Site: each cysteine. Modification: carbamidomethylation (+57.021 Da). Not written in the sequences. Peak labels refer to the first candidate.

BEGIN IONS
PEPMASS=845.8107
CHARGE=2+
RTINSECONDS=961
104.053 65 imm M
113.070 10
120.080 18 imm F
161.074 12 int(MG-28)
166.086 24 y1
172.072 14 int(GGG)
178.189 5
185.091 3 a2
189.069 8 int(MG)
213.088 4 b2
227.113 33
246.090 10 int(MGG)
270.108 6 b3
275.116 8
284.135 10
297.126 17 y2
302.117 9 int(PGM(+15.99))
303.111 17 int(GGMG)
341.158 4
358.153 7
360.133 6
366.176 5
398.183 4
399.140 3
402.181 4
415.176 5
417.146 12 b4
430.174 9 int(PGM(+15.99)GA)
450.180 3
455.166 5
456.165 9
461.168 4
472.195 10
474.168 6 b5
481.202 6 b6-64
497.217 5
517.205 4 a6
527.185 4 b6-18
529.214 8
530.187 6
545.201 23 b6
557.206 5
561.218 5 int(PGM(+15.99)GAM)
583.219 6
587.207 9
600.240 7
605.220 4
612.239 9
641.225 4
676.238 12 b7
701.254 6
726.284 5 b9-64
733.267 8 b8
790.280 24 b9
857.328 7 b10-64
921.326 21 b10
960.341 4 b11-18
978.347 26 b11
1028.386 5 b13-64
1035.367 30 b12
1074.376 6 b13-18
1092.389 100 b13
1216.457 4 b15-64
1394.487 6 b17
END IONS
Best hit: DPGM(+15.99)GAMGGMGGGMGGGMF (confident, 99%)
Mods: oxidation on M4
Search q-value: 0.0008
Residues the ladder does not order: D1-P2, M14-G17

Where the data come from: The sample was digested using trypsin. The peptides were measured on Orbitrap Fusion Lumos.